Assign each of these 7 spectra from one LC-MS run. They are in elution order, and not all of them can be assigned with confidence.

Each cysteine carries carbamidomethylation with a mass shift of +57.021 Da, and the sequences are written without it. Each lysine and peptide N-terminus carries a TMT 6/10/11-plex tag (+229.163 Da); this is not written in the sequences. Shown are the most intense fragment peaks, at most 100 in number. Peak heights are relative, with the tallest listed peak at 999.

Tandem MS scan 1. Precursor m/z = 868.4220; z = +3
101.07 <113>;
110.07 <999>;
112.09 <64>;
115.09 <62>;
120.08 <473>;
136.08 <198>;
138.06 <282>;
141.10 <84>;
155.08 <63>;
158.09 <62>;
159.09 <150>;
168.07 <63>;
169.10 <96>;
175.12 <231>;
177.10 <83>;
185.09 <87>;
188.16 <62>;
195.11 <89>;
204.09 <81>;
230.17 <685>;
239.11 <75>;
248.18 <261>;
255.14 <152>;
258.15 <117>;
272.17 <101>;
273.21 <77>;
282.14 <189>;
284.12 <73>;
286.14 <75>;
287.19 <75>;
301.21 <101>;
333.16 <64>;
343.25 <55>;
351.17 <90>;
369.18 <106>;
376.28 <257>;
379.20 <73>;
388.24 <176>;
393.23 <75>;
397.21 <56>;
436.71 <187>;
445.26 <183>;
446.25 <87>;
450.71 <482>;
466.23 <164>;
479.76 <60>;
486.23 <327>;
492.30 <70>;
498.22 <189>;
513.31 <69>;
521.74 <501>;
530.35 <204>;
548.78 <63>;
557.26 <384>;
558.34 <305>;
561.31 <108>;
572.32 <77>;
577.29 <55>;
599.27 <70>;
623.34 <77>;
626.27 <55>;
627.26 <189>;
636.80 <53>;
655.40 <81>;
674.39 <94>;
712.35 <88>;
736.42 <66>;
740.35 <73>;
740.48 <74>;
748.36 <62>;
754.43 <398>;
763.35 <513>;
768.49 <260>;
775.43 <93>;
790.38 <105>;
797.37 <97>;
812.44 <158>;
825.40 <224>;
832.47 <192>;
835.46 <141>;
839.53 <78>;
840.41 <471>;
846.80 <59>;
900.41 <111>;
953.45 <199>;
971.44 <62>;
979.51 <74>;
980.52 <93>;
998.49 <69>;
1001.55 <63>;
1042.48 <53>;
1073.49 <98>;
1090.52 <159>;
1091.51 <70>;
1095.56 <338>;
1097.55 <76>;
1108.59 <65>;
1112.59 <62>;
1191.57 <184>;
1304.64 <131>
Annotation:
- 175.12: y1
- 825.40: y8
- 953.45: y9
- 1090.52: y10
- 1191.57: y11
- 1304.64: y12
- 446.25: b2
- 577.29: b3
- 763.35: b5
- 900.41: b6
- 450.71: b6²⁺
- 971.44: b7
- 486.23: b7²⁺
- 1042.48: b8
- 521.74: b8²⁺
- 557.26: b9²⁺
- 158.09: y1-NH3
- 1073.49: y10-NH3
- 748.36: b12-H2O²⁺
- 333.16: internal GFQ
- 101.07: imm Q
- 110.07: imm H
- 112.09: imm R-NH3
- 120.08: imm F
- 159.09: imm W
- 230.17: tag ion
Ranked matches: {"SEMADHAAAWLTHQGGFQGGFR": "99%"}
Modified residues: only the fixed ones | Explained intensity: 42% | Residues the ladder does not order: S1-E2, A4-D5, G15-F21

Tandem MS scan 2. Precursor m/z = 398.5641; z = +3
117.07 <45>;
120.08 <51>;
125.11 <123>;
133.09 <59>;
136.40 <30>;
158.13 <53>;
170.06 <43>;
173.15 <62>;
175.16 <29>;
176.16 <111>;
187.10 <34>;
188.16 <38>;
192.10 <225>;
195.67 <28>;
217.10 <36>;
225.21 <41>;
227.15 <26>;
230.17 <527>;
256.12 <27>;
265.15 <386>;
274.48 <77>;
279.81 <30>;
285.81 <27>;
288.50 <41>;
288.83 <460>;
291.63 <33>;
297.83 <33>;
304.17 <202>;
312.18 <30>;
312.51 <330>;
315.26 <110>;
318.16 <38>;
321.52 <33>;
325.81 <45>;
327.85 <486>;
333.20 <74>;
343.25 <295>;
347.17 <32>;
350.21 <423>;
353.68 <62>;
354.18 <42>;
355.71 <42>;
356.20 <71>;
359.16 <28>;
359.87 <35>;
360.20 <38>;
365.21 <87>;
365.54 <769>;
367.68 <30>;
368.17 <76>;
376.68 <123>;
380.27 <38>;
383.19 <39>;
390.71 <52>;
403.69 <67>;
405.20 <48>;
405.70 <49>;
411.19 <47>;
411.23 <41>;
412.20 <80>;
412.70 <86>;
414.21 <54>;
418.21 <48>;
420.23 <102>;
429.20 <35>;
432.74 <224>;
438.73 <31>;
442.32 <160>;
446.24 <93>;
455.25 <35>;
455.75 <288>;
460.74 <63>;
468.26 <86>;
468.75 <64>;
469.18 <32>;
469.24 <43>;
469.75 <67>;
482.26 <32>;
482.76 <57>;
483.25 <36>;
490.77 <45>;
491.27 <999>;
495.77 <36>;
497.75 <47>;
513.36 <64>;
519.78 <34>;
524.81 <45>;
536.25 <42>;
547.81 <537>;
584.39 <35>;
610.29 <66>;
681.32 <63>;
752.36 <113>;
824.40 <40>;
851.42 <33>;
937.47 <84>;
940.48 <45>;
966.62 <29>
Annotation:
- 610.29: y5
- 681.32: y6
- 752.36: y7
- 376.68: y7²⁺
- 851.42: y8
- 343.25: b1
- 442.32: b2
- 513.36: b3
- 584.39: b4
- 536.25: y4-NH3
- 367.68: y7-H2O²⁺
- 368.17: y7-NH3²⁺
- 315.26: a1
- 230.17: tag ion
Ranked matches: {"LVAAGSYQR": "50%"}

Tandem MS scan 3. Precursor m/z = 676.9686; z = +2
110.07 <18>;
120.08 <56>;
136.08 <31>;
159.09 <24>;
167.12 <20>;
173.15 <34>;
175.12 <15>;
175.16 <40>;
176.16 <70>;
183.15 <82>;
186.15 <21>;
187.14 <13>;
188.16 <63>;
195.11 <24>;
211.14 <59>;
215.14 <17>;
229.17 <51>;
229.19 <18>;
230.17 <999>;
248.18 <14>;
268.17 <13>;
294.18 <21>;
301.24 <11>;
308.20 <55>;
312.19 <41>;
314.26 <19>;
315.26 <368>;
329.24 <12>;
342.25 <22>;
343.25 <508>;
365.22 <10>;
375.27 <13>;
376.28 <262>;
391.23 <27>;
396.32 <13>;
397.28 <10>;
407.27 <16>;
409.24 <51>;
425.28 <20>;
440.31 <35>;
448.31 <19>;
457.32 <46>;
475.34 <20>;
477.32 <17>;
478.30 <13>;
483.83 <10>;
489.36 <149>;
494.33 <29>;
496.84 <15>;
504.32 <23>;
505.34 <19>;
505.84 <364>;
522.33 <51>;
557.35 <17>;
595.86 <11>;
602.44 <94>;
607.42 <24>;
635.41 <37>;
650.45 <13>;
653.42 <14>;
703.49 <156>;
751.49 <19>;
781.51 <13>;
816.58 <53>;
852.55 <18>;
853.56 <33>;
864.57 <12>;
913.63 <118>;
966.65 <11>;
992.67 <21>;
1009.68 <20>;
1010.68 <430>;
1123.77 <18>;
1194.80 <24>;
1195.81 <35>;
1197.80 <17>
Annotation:
- 376.28: y1
- 489.36: y2
- 602.44: y3
- 703.49: y4
- 816.58: y5
- 913.63: y6
- 457.32: y6²⁺
- 1010.68: y7
- 505.84: y7²⁺
- 343.25: b1
- 440.31: b2
- 650.45: b4
- 751.49: b5
- 864.57: b6
- 448.31: y6-H2O²⁺
- 992.67: y7-H2O
- 496.84: y7-H2O²⁺
- 315.26: a1
- 167.12: internal PP-CO
- 183.15: internal PL-CO
- 187.14: internal LT-CO
- 195.11: internal PP
- 211.14: internal PL
- 215.14: internal LT
- 294.18: internal PLT-H2O
- 308.20: internal PPL
- 312.19: internal PLT
- 409.24: internal PPLT
- 425.28: internal PLTL
- 522.33: internal PPLTL
- 635.41: internal PPLTLL
- 230.17: tag ion
Ranked matches: {"LPPLTLLK": "99%"}
Modified residues: only the fixed ones | Explained intensity: 81% | Residues the ladder does not order: none

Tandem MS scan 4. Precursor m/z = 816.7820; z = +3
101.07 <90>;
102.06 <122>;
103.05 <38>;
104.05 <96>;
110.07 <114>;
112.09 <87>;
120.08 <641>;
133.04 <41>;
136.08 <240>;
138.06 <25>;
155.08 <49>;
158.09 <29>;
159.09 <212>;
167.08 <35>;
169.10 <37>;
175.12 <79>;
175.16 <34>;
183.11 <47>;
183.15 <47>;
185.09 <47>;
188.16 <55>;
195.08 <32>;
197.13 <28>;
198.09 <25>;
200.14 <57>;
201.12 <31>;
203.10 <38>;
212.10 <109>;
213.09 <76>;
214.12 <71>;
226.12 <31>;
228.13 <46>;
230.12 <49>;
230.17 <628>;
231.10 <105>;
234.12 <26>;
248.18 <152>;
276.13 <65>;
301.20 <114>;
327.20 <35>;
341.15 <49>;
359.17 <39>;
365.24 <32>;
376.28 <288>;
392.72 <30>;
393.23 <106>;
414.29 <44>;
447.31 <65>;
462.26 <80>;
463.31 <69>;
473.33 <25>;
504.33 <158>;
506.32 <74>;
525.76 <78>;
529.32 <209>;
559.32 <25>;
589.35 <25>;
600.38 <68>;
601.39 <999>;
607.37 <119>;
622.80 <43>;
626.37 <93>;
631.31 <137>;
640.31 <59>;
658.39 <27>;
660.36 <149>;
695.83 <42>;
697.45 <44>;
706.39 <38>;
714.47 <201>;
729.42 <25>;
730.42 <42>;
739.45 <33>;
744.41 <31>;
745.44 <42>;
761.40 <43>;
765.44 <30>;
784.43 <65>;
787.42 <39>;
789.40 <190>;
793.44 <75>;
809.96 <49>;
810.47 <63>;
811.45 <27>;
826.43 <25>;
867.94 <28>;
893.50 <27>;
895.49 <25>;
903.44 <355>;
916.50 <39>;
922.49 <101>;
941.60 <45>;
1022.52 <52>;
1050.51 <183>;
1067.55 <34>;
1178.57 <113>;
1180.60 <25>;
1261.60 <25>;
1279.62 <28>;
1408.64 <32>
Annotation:
- 376.28: y1
- 447.31: y2
- 504.33: y3
- 601.39: y4
- 301.20: y4²⁺
- 714.47: y5
- 941.60: y7
- 414.29: b2
- 529.32: b3
- 660.36: b4
- 789.40: b5
- 903.44: b6
- 1050.51: b7
- 1178.57: b8
- 1279.62: b9
- 697.45: y5-NH3
- 1261.60: b9-H2O
- 1022.52: a7
- 155.08: internal PG
- 200.14: internal NI-CO
- 203.10: internal TE-CO
- 212.10: internal QT-H2O
- 213.09: internal TE-H2O
- 214.12: internal VN
- 226.12: internal PGA
- 228.13: internal NI
- 230.12: internal QT
- 231.10: internal TE
- 276.13: internal FQ
- 327.20: internal VNI
- 101.07: imm Q
- 102.06: imm E
- 104.05: imm M
- 120.08: imm F
- 230.17: tag ion
Ranked matches: {"ALDMENFQTEVNILPGAK": "99%"}
Modified residues: only the fixed ones | Explained intensity: 61% | Residues the ladder does not order: A1-L2, E10-V11, N12-I13

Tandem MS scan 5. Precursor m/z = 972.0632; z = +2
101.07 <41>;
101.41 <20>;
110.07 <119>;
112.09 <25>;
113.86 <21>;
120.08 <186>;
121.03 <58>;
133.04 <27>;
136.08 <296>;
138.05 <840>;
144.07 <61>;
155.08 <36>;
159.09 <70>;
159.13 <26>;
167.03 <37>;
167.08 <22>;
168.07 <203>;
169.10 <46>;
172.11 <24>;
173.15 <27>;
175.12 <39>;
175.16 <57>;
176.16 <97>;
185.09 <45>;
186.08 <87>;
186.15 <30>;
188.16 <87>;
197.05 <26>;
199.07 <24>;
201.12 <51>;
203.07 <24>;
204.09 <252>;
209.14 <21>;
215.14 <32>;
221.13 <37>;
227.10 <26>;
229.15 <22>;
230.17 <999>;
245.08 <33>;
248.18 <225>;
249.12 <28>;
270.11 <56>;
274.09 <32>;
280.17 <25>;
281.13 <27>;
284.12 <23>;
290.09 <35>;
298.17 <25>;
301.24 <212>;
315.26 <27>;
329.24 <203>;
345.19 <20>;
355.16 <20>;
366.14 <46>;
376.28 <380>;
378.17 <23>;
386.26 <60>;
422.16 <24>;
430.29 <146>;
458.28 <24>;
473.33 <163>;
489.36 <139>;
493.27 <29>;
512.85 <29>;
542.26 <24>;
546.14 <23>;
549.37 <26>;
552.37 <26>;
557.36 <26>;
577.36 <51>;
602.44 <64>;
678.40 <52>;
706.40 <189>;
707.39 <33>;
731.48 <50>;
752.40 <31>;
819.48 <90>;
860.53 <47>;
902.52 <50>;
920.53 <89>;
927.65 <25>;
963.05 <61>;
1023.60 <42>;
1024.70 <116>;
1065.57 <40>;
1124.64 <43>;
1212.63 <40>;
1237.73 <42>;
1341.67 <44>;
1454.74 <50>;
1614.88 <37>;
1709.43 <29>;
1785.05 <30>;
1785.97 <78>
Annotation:
- 376.28: y1
- 489.36: y2
- 602.44: y3
- 731.48: y4
- 860.53: y5
- 1023.60: y6
- 1124.64: y7
- 1237.73: y8
- 1614.88: y11
- 329.24: b1
- 430.29: b2
- 577.36: b3
- 706.40: b4
- 819.48: b5
- 920.53: b6
- 1212.63: b8
- 1341.67: b9
- 1454.74: b10
- 902.52: b6-H2O
- 1065.57: b7-H2O
- 301.24: a1
- 549.37: a3
- 678.40: a4
- 963.05: precursor-H2O²⁺
- 378.17: internal TFE
- 120.08: imm F
- 136.08: imm Y
- 230.17: tag ion
Ranked matches: {"VTFELTYEELLK": "99%"}
Modified residues: only the fixed ones | Explained intensity: 48% | Species: Canis lupus | Residues the ladder does not order: none

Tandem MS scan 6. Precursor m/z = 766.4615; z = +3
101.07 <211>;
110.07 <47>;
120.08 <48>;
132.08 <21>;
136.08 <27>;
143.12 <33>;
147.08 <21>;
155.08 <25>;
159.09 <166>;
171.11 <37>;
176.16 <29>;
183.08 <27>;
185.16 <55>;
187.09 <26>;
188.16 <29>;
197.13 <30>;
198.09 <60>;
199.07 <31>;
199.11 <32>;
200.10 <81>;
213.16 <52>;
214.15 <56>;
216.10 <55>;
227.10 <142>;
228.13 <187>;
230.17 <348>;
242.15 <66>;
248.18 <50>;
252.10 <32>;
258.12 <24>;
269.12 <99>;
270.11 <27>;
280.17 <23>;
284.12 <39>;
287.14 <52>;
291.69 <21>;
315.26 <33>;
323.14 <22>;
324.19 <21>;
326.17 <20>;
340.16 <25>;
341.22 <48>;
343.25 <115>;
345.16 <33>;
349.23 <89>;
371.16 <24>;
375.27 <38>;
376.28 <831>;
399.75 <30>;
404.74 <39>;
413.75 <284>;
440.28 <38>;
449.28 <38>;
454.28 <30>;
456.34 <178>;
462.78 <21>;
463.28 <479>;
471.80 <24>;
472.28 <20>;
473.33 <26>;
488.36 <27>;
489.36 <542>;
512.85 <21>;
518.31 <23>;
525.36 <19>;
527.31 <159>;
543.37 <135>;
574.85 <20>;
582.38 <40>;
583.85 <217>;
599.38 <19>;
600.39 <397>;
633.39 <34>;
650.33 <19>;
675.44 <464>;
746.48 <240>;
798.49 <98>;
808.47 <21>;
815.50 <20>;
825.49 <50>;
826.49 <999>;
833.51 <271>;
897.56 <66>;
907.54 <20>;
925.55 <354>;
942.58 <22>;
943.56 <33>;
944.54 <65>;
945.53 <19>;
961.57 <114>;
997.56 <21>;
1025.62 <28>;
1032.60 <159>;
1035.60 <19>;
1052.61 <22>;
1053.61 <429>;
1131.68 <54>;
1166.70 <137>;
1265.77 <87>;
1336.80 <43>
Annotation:
- 376.28: y1
- 489.36: y2
- 675.44: y3
- 746.48: y4
- 833.51: y5
- 961.57: y6
- 1032.60: y7
- 1131.68: y8
- 343.25: b1
- 456.34: b2
- 543.37: b3
- 600.39: b4
- 826.49: b6
- 925.55: b7
- 1053.61: b8
- 1166.70: b9
- 1265.77: b10
- 1336.80: b11
- 815.50: y5-H2O
- 943.56: y6-H2O
- 944.54: y6-NH3
- 472.28: y6-H2O²⁺
- 525.36: b3-H2O
- 582.38: b4-H2O
- 808.47: b6-H2O
- 907.54: b7-H2O
- 1035.60: b8-H2O
- 315.26: a1
- 798.49: a6
- 897.56: a7
- 1025.62: a8
- 143.12: internal VA-CO
- 155.08: internal GP
- 171.11: internal VA
- 185.16: internal LV-CO
- 198.09: internal QS-H2O
- 199.11: internal PE-CO
- 200.10: internal AQ
- 213.16: internal LV
- 214.15: internal QL-CO
- 216.10: internal QS
- 227.10: internal PE
- 228.13: internal VQ
- 242.15: internal QL
- 258.12: internal AW
- 269.12: internal AQS-H2O
- 284.12: internal GPE
- 287.14: internal AQS
- 326.17: internal PEV
- 341.22: internal VQL
- 345.16: internal SAW
- 371.16: internal SGPE
- 101.07: imm Q
- 159.09: imm W
- 230.17: tag ion
Ranked matches: {"LLSGPEVQLVAQSAWLK": "99%"}
Modified residues: only the fixed ones | Explained intensity: 77% | Residues the ladder does not order: P5-E6

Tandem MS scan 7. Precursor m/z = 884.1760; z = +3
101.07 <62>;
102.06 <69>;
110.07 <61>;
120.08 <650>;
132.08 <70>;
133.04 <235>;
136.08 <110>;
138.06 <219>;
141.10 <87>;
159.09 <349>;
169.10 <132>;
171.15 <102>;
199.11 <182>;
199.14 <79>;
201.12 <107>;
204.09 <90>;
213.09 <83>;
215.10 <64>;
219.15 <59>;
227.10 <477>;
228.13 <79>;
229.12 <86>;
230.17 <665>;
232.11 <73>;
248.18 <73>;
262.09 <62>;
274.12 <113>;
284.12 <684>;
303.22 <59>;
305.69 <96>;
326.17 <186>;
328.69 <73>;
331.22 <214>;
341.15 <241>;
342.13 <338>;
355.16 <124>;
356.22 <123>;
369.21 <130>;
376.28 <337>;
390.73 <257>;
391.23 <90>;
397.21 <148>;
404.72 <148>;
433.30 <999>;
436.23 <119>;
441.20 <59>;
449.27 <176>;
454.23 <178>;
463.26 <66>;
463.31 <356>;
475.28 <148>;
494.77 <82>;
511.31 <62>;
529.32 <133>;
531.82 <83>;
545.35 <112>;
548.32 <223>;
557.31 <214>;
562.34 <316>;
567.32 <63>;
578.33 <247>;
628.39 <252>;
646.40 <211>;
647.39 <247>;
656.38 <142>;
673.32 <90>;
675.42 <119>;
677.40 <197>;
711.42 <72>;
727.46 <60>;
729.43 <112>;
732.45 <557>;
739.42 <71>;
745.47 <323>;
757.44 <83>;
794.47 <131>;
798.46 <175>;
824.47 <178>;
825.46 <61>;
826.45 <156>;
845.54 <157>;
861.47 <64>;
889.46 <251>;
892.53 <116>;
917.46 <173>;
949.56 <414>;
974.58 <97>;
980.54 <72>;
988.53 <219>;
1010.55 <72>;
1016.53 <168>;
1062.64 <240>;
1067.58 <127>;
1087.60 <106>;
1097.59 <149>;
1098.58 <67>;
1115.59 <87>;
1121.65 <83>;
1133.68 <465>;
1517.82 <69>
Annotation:
- 376.28: y1
- 433.30: y2
- 562.34: y3
- 675.42: y4
- 732.45: y5
- 845.54: y6
- 1121.65: y8
- 331.22: b1
- 545.35: b3
- 646.40: b4
- 745.47: b5
- 892.53: b6
- 949.56: b7
- 1062.64: b8
- 1133.68: b9
- 628.39: b4-H2O
- 727.46: b5-H2O
- 303.22: a1
- 284.12: internal PAD
- 355.16: internal APAD
- 397.21: internal PADL
- 673.32: internal PADLFE
- 102.06: imm E
- 120.08: imm F
- 230.17: tag ion
Ranked matches: {"TTLTVFGLAPADLFEIGLEGK": "99%"}
Modified residues: only the fixed ones | Explained intensity: 42% | Residues the ladder does not order: T2-L3, P10-L13, F14-E15
Likely also present: TPEVTCVVVDLDPEDPEVQISWFVDGK/4 at m/z 883.71, with y3 548.32, b3 557.31, y4 647.39, b4 656.38, b6 917.46, y6 980.54, b7 1016.53, y7 1067.58, b8 1115.59

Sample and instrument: Taxonomy: Canis lupus familiaris. Lithium-heparin plasma; BCA, reduction (DTT), alkylation (IAA), acetone precipitation, trypsin digestion; TMT sixplex labelling with pooled internal standard at 126; nanoLC C18 50 cm, 120 min gradient; Q Exactive Plus DDA Top8 positive mode, HCD. Sample conditions: material: blood plasma. Proteolytic enzyme: trypsin. MS instrument: Q Exactive Plus.